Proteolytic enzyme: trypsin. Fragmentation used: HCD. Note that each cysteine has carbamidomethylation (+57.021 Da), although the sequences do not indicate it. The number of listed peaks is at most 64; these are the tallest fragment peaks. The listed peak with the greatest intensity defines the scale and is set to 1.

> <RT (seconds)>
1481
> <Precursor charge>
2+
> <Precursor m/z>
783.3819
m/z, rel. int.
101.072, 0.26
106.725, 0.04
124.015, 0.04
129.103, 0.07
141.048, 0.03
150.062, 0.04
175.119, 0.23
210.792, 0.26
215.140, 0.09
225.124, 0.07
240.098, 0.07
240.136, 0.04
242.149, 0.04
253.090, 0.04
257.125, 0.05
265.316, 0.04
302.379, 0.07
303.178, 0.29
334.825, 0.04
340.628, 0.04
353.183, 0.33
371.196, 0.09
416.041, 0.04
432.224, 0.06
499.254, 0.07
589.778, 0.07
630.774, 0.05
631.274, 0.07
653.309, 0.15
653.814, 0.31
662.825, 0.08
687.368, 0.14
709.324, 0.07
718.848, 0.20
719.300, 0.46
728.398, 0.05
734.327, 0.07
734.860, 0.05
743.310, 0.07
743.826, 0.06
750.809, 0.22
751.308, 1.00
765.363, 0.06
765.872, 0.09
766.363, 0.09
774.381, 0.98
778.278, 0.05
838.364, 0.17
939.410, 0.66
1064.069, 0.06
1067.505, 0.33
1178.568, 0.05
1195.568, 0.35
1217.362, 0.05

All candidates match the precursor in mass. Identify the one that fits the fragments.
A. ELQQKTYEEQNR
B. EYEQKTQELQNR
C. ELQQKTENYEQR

C fits best.

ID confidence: confident
Peaks accounted for: precursor-H2O^2+ = 774.381, y7 = 939.410, y9 = 1195.568, y8 = 1067.505, b3-H2O = 353.183, y10-NH3^2+ = 653.814, y2 = 303.178, immonium Q = 101.072, y1 = 175.119, y11^2+ = 718.848, y6 = 838.364, y10-H2O^2+ = 653.309, b3 = 371.196, a2 = 215.140, y5 = 709.324, y9-NH3^2+ = 589.778, b2-H2O = 225.124, b4 = 499.254, y3 = 432.224, b6 = 728.398, QQ internal = 257.125, LQ internal = 242.149